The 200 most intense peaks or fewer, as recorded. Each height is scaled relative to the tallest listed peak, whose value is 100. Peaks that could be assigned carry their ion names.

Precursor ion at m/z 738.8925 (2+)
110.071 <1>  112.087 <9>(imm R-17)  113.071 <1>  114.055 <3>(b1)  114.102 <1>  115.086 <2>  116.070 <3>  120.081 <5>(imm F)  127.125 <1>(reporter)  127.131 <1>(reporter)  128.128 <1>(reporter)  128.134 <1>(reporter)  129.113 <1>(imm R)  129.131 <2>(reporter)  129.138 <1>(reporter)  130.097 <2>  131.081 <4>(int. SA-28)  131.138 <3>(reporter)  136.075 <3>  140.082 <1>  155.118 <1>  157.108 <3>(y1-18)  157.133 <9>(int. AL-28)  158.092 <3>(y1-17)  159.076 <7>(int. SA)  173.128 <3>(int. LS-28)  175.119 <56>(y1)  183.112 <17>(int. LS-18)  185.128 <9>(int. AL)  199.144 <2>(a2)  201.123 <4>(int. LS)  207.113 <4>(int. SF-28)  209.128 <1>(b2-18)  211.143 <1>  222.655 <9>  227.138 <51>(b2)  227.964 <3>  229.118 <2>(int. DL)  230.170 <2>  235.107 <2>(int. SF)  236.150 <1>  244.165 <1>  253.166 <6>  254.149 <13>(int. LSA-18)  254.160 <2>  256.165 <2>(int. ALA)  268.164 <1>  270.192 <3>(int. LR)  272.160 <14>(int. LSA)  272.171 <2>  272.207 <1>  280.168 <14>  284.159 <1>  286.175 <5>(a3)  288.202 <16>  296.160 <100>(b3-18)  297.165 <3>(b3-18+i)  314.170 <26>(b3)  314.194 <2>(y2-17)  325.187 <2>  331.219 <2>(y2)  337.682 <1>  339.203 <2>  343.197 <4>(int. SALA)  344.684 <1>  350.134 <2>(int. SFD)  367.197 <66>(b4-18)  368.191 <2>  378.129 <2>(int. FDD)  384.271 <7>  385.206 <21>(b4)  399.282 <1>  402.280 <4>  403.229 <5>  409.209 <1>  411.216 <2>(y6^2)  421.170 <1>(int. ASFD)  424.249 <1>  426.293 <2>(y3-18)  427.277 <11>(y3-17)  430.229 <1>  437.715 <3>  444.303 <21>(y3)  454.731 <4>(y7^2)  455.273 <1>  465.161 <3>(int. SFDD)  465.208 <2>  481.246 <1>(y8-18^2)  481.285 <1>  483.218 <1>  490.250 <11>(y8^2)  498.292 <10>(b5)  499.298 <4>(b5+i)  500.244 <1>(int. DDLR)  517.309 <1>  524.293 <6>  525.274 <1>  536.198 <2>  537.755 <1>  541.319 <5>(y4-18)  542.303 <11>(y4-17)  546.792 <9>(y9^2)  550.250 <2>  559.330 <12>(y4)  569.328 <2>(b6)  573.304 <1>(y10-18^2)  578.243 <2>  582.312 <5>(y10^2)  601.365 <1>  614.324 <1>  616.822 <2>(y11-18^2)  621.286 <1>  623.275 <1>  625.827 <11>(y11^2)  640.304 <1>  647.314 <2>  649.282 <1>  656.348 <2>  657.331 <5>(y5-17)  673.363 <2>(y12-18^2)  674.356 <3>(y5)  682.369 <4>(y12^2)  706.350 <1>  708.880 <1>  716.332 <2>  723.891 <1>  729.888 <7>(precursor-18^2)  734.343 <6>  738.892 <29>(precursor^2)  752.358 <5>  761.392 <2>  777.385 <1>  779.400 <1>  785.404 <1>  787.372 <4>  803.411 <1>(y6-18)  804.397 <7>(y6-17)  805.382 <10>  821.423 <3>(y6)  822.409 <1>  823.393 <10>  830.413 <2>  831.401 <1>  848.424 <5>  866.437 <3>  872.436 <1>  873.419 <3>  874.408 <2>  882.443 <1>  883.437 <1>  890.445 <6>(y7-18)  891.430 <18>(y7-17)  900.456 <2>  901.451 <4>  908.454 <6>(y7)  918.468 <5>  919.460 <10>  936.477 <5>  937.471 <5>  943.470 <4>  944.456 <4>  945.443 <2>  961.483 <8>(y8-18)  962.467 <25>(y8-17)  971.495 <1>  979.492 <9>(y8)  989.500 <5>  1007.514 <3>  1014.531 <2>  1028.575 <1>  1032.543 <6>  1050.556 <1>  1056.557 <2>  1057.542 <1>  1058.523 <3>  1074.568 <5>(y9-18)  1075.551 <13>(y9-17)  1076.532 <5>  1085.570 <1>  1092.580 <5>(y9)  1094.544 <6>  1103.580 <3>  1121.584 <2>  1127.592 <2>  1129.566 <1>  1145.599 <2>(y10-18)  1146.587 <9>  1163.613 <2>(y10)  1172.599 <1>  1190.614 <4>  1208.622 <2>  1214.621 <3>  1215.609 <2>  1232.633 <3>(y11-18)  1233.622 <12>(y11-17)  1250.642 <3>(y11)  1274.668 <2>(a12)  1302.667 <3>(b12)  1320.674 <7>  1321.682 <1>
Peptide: [Acetyl]-ALSALASFDDLRR
Estimated probability: 0.99
Modifications: acetylation on the N-terminus
Calculated monoisotopic mass: 1475.7732 Da
Share of listed intensity explained: 71%
Bond coverage: 12 of 12
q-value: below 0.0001
Organism: Drosophila melanogaster
Residues the ladder does not order: none

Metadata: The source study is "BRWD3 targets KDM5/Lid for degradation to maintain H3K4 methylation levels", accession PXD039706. The material is from Drosophila melanogaster. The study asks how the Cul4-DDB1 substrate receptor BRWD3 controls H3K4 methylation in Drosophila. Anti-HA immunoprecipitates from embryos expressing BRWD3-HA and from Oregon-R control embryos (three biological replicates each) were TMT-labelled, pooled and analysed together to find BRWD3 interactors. Experimental condition: material: embryos; time: 18-24 h after egg laying; extract: anti-HA immunoprecipitation; mixed conditions: BRWD3-HA IP and Oregon-R control IP, 3 replicates each. Enzyme used for proteolysis: trypsin. MS2 spectra: HCD, acquired on Orbitrap Fusion.